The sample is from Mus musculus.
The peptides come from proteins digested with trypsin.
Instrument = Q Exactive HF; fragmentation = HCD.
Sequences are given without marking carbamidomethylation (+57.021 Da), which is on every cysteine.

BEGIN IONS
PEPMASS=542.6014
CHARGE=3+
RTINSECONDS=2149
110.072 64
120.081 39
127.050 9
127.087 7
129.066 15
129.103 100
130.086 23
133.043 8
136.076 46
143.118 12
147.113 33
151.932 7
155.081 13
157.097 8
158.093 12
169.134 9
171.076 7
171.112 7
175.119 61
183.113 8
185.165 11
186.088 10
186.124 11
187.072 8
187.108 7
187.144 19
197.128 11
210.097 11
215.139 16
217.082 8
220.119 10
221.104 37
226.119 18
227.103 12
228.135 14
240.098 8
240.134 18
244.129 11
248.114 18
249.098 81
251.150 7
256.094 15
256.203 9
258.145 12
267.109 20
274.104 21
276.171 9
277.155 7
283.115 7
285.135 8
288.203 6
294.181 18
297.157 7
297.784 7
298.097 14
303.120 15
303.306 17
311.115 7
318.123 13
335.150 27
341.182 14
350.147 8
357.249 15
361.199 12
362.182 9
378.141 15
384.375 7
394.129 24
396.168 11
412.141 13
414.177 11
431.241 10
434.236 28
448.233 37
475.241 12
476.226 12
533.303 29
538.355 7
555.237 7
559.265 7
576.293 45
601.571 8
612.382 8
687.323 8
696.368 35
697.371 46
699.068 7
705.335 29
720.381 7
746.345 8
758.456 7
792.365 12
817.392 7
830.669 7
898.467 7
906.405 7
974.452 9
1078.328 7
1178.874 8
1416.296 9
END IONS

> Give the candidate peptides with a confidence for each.
QHLNLNNSEQLCR
P(correct): 99%

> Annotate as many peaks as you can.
[(110.07, "H immonium"), (133.04, "C(cam) immonium"), (158.09, "y1-NH3"), (175.12, "y1"), (248.11, "b2-H2O"), (249.10, "b2-NH3"), (318.12, "y2-NH3"), (335.15, "y2"), (361.20, "b3-H2O"), (362.18, "b3-NH3"), (448.23, "y3"), (475.24, "b4-H2O"), (476.23, "b4-NH3"), (559.27, "y4-NH3"), (576.29, "y4"), (687.32, "y5-H2O"), (705.34, "y5"), (720.38, "b6"), (792.37, "y6"), (817.39, "b7-NH3"), (906.41, "y7")]
Probable co-eluting peptide: GDTLYVGTTR (2+), giving b3 274.10, y4 434.24, y5 533.30, y6 696.37